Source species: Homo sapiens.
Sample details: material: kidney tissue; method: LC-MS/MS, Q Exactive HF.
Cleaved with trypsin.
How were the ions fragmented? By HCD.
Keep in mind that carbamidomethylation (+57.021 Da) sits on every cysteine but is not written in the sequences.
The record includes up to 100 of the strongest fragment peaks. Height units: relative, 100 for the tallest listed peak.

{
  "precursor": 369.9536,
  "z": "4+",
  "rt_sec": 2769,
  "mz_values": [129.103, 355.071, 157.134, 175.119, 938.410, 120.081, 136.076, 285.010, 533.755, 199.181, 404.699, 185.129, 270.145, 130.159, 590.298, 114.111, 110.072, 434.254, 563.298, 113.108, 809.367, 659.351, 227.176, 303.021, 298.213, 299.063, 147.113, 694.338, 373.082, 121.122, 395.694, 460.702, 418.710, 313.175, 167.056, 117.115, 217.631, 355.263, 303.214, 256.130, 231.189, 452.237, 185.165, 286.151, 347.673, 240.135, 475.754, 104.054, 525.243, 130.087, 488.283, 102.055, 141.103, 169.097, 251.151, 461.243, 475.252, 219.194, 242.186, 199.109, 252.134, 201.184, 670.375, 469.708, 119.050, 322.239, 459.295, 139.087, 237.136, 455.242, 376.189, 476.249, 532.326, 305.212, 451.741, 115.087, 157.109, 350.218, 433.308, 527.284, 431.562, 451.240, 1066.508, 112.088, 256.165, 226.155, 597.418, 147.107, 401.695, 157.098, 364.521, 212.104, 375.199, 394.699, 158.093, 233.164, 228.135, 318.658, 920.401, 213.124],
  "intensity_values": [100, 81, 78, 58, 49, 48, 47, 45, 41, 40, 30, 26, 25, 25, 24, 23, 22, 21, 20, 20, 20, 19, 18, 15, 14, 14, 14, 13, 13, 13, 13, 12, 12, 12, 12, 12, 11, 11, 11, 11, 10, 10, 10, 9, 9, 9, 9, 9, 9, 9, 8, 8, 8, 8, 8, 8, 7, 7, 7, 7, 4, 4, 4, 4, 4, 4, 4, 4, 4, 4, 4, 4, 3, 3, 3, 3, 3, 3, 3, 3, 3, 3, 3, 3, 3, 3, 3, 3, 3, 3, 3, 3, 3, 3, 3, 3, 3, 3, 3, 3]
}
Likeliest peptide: LAILKEDMEMKR 0.99
Error: +0.9 ppm | Explained intensity: 33% | Organism: Homo sapiens | Precursor neutral mass: 1475.785 Da | Order taken from the database: none
What each peak is:
- 102.055: imm(E)
- 104.054: imm(M)
- 112.088: imm(R-NH3)
- 157.109: y1-H2O
- 157.134: a2
- 158.093: y1-NH3
- 175.119: y1
- 185.129: b2
- 217.631: y3²⁺
- 298.213: b3
- 303.214: y2
- 347.673: y5²⁺
- 431.562: y10³⁺
- 434.254: y3
- 455.242: y11³⁺
- 460.702: y7-H2O²⁺
- 469.708: y7²⁺
- 525.243: y8-NH3²⁺
- 533.755: y8²⁺
- 563.298: y4
- 590.298: y9²⁺
- 694.338: y5
- 809.367: y6
- 920.401: y7-H2O
- 938.410: y7
- 1066.508: y8